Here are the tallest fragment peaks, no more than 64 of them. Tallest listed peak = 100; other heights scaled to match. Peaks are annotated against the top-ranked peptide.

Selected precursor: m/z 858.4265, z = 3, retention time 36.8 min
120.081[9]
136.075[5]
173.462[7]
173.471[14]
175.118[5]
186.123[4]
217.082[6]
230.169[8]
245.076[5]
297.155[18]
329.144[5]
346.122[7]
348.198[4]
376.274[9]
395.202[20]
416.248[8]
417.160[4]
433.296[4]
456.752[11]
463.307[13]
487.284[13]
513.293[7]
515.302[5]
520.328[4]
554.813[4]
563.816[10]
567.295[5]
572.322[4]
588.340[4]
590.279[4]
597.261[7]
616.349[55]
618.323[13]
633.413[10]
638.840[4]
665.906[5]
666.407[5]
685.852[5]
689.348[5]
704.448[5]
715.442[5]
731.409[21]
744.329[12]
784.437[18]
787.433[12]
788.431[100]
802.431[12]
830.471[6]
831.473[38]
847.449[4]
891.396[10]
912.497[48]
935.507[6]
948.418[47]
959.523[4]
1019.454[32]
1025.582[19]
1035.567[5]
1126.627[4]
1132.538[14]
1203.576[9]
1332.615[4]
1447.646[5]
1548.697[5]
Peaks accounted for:
mz,ion
175.118,y1
395.202,y3
597.261,y5
744.329,y6
891.396,y7
948.418,y8
1019.454,y9
1132.538,y10
1203.576,y11
1332.615,y12
1447.646,y13
1548.697,y14
515.302,b3
616.349,b4
784.437,b6
912.497,b7
1025.582,b8
1126.627,b9
217.082,internal-TD
245.076,internal-DE
297.155,internal-PAQ
346.122,internal-TDE
417.160,internal-TDEA
120.081,imm(F)
136.075,imm(Y)
230.169,whole tag
Proposed peptides:
1. (tmt)-GDLTPAQITDEALAGFFSDYGR (prob. 0.99)
Modifications: a TMT 6/10/11-plex tag on the N-terminus
Elemental formula: C112[13C]4H174N27[15N]O38
Monoisotopic mass: 2572.2648 Da
Backbone bonds with an ion: 16 of 21

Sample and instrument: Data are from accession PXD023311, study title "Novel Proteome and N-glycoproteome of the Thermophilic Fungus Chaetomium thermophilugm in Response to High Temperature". Taxonomy: Thermochaetoides thermophila. The sample: strain: CGMCC 3.17990; material: mycelium; medium: CCM medium; time: 3 days growth; temperature: 30, 50 and 55 °C mixed in one TMT set; fraction: 9. The peptides come from proteins digested with trypsin. The instrument was Q Exactive Plus, and the fragmentation method was HCD.